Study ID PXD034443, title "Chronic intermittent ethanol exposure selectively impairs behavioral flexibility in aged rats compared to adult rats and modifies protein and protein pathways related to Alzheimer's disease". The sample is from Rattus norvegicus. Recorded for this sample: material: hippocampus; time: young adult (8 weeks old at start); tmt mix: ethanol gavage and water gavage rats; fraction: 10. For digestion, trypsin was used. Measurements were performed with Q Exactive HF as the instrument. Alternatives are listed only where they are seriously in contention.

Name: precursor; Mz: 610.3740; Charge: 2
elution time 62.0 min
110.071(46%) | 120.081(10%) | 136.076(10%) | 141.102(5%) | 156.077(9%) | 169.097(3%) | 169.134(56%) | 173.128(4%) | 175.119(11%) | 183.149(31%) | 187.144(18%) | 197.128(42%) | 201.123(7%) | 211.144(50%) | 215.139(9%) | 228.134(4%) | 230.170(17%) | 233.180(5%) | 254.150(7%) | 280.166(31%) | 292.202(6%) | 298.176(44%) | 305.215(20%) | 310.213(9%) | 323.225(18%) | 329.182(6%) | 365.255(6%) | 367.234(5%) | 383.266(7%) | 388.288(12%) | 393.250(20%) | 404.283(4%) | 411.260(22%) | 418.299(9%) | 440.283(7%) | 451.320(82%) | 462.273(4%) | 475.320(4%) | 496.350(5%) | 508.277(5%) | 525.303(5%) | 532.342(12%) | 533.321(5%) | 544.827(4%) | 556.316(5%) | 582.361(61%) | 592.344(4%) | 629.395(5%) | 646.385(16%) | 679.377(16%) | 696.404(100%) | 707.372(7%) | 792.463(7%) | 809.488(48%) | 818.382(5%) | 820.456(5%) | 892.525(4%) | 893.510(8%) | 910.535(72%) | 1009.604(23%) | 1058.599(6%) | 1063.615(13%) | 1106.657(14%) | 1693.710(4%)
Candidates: {"IPVTLNMK[TMTpro]": "very strong"}
Modifications: a TMTpro tag on K8
Molecular formula: C49[13C]7H99N11[15N]2O14S
Error: +0.3 ppm
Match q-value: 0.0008
Protein match: Acyl-protein thioesterase 2 (Lypla2, Q9QYL8)
Location: 62-69
Taxon: Rattus norvegicus
Measured neutral mass: 1218.733 Da
Order not shown by the fragments: none
What each peak is:
int. PV-CO 169.13
int. VT-CO 173.13
a2 183.15
int. TL-CO 187.14
int. PV 197.13
int. VT 201.12
b2 211.14
int. TL 215.14
int. LN 228.13
int. PVT-H2O 280.17
b3-H2O 292.20
int. PVT 298.18
cleaved tag 305.22
b3 310.21
int. TLN 329.18
a4 383.27
b4-H2O 393.25
b4 411.26
y1 451.32
int. PVTLN 525.30
y7-H2O++ 544.83
y2 582.36
y3-NH3 679.38
y3 696.40
y4-NH3 792.46
y4 809.49
y5-H2O 892.53
y5-NH3 893.51
y5 910.54
y6 1009.60
y7 1106.66